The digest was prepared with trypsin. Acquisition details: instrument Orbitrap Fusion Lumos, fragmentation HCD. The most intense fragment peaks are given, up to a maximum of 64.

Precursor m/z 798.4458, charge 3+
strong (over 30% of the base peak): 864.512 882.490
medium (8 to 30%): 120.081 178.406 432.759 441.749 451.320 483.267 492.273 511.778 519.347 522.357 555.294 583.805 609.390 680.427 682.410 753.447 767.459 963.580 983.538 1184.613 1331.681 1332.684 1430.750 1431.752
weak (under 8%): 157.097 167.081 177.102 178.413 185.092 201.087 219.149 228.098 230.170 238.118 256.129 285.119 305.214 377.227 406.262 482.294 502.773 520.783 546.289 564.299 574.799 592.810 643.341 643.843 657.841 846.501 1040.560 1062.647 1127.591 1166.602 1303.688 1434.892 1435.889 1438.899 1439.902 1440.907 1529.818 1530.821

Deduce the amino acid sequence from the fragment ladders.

The precursor at m/z 798.4458 with charge 3+ has a neutral mass of 2392.316 Da.

In the y series, reading runs from the C-terminus and begins at water plus a proton (19.018):
y1 451.320: +432.302 = K(+304.21)
y2 522.357: +71.037 = A
y3 609.390: +87.033 = S
y4 680.427: +71.037 = A
y5 767.459: +87.032 = S
y6 864.512: +97.053 = P
y7 963.580: +99.068 = V
y8 1062.647: +99.067 = V
Remainder from the last y ion to MH+: 1330.68 = an unread stretch

Stepping through the b ions from the N-terminus, beginning from a proton (1.007):
b1 406.262: +405.255 = T with the terminal +304.21
b2 519.347: +113.085 = L/I
b3 682.410: +163.063 = Y
b4 753.447: +71.037 = A
b5 882.490: +129.043 = E
b6 983.538: +101.048 = T
b7 1040.560: +57.022 = G
b8 1127.591: +87.031 = S
b9 1184.613: +57.022 = G
b10 1331.681: +147.068 = F
b11 1430.750: +99.069 = V
b12 1529.818: +99.068 = V

(tmtpro)-TIYAETGSGFVVPSASAK(tmtpro) matches; calculated mass 2392.314 Da. Caveat: nothing in these steps tells L from I.

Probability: 0.99
Peaks accounted for:
y1 451.320
y2 522.357
y3 609.390
y4 680.427
y5 767.459
y6 864.512
y6 2+ 432.759
y7 963.580
y7 2+ 482.294
y8 1062.647
b1 406.262
b2 519.347
b3 682.410
b4 753.447
b5 882.490
b6 983.538
b7 1040.560
b8 1127.591
b9 1184.613
b10 1331.681
b11 1430.750
b12 1529.818
y6-H2O 846.501
b9-H2O 1166.602
a10 1303.688
int. PS-CO 157.097
int. PS-H2O 167.081
int. PS 185.092
int. AE 201.087
int. PSA-H2O 238.118
int. PSA 256.129
immonium F 120.081
cleaved tag 305.214
b10 M+1 1332.684
b11 M+1 1431.752
b12 M+1 1530.821